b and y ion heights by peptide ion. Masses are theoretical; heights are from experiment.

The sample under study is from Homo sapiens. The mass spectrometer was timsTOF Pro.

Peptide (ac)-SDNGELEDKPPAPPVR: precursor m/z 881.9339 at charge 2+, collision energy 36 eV
416.141=57.4 = b4; 468.293=31.6 = y4; 545.184=82.6 = b5; 636.383=42.6 = y6
658.268=88.4 = b6; 733.436=100.0 = y7; 787.310=31.6 = b7; 861.531=17.4 = y8
902.337=41.9 = b8; 976.557=59.4 = y9; 1030.432=21.9 = b9; 1105.600=14.2 = y10
1218.684=23.2 = y11; 1347.727=34.2 = y12

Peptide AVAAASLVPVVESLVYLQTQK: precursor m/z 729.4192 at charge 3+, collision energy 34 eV
275.171=39.4 = y2; 313.187=100.0 = b4; 376.219=58.2 = y3; 471.256=35.1 = b6
504.278=27.4 = y4; 584.340=41.8 = b7; 617.362=77.9 = y5; 683.409=40.4 = b8
752.424=64.4 = y13++; 780.425=27.4 = y6; 780.461=26.9 = b9; 879.493=39.4 = y7
1079.609=38.0 = y9; 1208.652=34.1 = y10

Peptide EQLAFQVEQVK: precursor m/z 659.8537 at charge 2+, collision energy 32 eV
246.181=37.6 = y2; 258.108=30.2 = b2; 371.193=100.0 = b3; 374.240=45.1 = y3
442.230=36.1 = b4; 503.282=36.9 = y4; 602.351=39.6 = y5; 730.409=29.8 = y6
816.425=9.4 = b7; 877.478=25.5 = y7; 948.515=40.0 = y8; 1061.599=24.7 = y9

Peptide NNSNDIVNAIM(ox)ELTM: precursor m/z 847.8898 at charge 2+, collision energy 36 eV
251.106=100.0 = y2; 316.125=54.7 = b3; 545.195=51.6 = b5; 640.268=30.5 = y5
658.279=29.0 = b6; 753.352=33.7 = y6; 757.348=17.9 = b7; 824.389=4.7 = y7
871.390=44.7 = b8; 1037.501=29.5 = y9; 1331.590=21.1 = b12

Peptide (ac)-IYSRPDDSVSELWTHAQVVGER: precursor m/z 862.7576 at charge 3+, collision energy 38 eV
406.197=22.4 = b3; 445.206=85.7 = b7++; 659.351=24.0 = b5; 774.378=17.1 = b6
906.947=50.5 = y16++; 950.447=100.0 = b16++; 1014.477=57.0 = b17++; 1064.011=27.7 = b18++
1134.554=20.3 = y20++; 1206.577=2.8 = b21++

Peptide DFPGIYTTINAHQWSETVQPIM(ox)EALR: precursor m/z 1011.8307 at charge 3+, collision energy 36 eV
417.177=16.6 = b4; 530.261=59.2 = b5; 693.324=89.8 = b6; 695.356=49.0 = y12++
845.455=28.0 = y7; 930.931=63.0 = b16++; 973.514=37.6 = y8; 1008.504=76.4 = b9
1013.494=81.5 = y17++; 1030.989=43.3 = b18++; 1072.582=67.5 = y9; 1120.560=78.3 = y19++
1122.547=54.2 = b10; 1252.616=100.0 = y21++; 1458.701=66.3 = b13

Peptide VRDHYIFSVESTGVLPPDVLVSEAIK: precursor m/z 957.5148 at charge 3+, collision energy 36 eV
508.263=38.5 = b4; 584.335=64.7 = y11++; 623.814=58.3 = b10++; 640.877=92.0 = y12++
746.365=100.0 = b13++; 795.899=72.2 = b14++; 852.441=88.8 = b15++; 1167.662=28.3 = y11

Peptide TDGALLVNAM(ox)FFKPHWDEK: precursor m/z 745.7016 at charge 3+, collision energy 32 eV
217.082=40.1 = b2; 274.103=30.7 = b3; 276.155=14.8 = y2; 345.140=100.0 = b4
391.182=25.0 = y3; 458.225=27.7 = b5; 543.772=25.8 = y8++; 571.309=23.8 = b6
577.262=7.4 = y4; 617.306=12.6 = y9++; 670.377=17.4 = b7; 690.824=15.2 = y10++
714.321=19.0 = y5; 726.342=6.8 = y11++; 783.364=25.5 = y12++; 784.420=6.8 = b8
811.373=21.0 = y6; 832.898=58.3 = y13++; 855.457=2.8 = b9; 889.440=68.1 = y14++
922.961=14.8 = b16++; 939.468=8.8 = y7; 945.982=44.9 = y15++; 980.475=8.8 = b17++
981.501=22.0 = y16++; 1002.492=19.2 = b10; 1010.011=43.3 = y17++; 1067.525=13.8 = y18++
1086.537=15.4 = y8; 1233.605=12.8 = y9; 1380.641=9.0 = y10; 1451.678=19.2 = y11